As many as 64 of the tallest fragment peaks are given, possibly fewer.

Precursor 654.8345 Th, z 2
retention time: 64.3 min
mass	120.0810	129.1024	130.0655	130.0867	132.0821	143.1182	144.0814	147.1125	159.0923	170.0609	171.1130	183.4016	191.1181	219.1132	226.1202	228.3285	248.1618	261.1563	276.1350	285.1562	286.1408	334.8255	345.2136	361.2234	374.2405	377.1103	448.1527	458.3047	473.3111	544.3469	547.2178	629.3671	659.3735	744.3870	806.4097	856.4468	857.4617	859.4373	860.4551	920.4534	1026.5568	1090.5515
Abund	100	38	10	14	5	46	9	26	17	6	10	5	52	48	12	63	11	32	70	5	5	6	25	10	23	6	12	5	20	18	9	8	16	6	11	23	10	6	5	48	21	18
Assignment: FAGINM[Oxidation]DAVLNK, 0.99
PTMs: oxidation on M6
Elemental formula: C57H93N15O18S
Protein: Serralysin (NCTC10529_01671, A0AAX2J4U5)
Protein's organism: Kingella kingae
Ion assignments: 120.0810 -> imm(F), 129.1024 -> y1-H2O, 130.0867 -> y1-NH3, 143.1182 -> int. GI-CO, 147.1125 -> y1, 171.1130 -> int. GI, 191.1181 -> a2, 219.1132 -> b2, 261.1563 -> y2, 276.1350 -> b3, 285.1562 -> int. GIN, 286.1408 -> int. DAV, 374.2405 -> y3, 377.1103 -> int. NM[Oxidation]D, 448.1527 -> int. NM[Oxidation]DA, 473.3111 -> y4, 544.3469 -> y5, 659.3735 -> y6, 806.4097 -> y7, 920.4534 -> y8, 1026.5568 -> y10-CH4SO, 1090.5515 -> y10

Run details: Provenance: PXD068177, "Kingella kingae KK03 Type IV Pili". The sample is from Kingella kingae PYKK081. Pili sheared from plate-grown bacteria, ultracentrifuged and ammonium sulfate precipitated; PreOmics iST in-solution LysC/trypsin digestion; nano UPLC on Orbitrap Exploris 480, data-dependent acquisition; MaxQuant search. Recorded for this sample: strain: KK03; genotype: wild type; material: purified type IV pili; medium: chocolate agar. Digest: trypsin. MS/MS acquired on Orbitrap Exploris 480.